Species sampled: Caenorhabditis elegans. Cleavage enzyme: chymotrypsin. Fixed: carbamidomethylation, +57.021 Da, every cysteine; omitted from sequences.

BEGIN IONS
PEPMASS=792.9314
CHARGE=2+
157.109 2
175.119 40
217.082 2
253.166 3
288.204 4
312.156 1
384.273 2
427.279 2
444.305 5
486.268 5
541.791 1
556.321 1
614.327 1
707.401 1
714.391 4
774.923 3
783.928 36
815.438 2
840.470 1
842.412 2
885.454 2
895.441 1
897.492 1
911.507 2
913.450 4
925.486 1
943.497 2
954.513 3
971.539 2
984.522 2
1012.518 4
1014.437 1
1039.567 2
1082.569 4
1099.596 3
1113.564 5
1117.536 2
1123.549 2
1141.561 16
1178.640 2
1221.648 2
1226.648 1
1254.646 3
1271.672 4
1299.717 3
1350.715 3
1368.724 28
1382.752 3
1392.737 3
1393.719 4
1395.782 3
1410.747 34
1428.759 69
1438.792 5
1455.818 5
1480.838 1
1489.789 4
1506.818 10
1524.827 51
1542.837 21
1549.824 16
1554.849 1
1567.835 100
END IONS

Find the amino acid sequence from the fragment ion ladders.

Since the precursor at m/z 792.9314 has charge 2+, its neutral mass is 1583.848 Da.

From the C-terminus, the y series, with water plus one proton (19.018) as its origin:
y1 175.119: +156.101 = R
y3 444.305: +269.186 = possibly L/I + R
y ion 971.539: +527.234 = a gap (residues unknown)
y ion 1099.596: +128.057 = Q
y ion 1455.818: +356.222 = a gap (residues unknown)
Remainder from the last y ion to MH+: 129.04 = E

The b series goes from the N-terminus, and its starting value is a proton (1.007):
b2 217.082: +216.075 = possibly D + T, or E + S
b4 486.268: +269.186 = possibly L/I + R
b5 614.327: +128.059 = Q
b ion 842.412: +228.085 = possibly M + P, or N + N
b ion 913.450: +71.038 = A
b ion 1012.518: +99.068 = V
b ion 1141.561: +129.043 = E
b ion 1254.646: +113.085 = L/I
b ion 1410.747: +156.101 = R
MH+ less water exceeds the last b ion by 156.10, corresponding to R

Between the cleavages of b 217.082 and y 1455.818, by the precursor mass: 87.04 = S

Partial sequence: ES[gap 269.186]Q[gap 228.085]AVELRR. Each L may be isoleucine.

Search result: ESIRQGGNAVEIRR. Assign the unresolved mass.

Gap 269.186 -> IR (269.185)
Gap 228.085 -> GGN (228.086)
Calculated mass 1583.849 Da; observed 1583.848 Da.

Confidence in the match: 99%
Annotated peaks: 157.11 y1-H2O, 175.12 y1, 217.08 b2, 312.16 b3-H2O, 427.28 y3-NH3, 444.31 y3, 486.27 b4, 541.79 y10-NH3^2+, 556.32 y4-NH3, 614.33 b5, 783.93 precursor-H2O^2+, 840.47 y7-NH3, 842.41 b8, 885.45 a9, 895.44 b9-H2O, 897.49 y8-NH3, 913.45 b9, 954.51 y9-NH3, 971.54 y9, 984.52 a10, 1012.52 b10, 1082.57 y10-NH3, 1099.60 y10, 1113.56 a11, 1123.55 b11-H2O, 1141.56 b11, 1226.65 a12, 1254.65 b12, 1382.75 a13, 1392.74 b13-H2O, 1393.72 b13-NH3, 1410.75 b13, 1438.79 y13-NH3, 1455.82 y13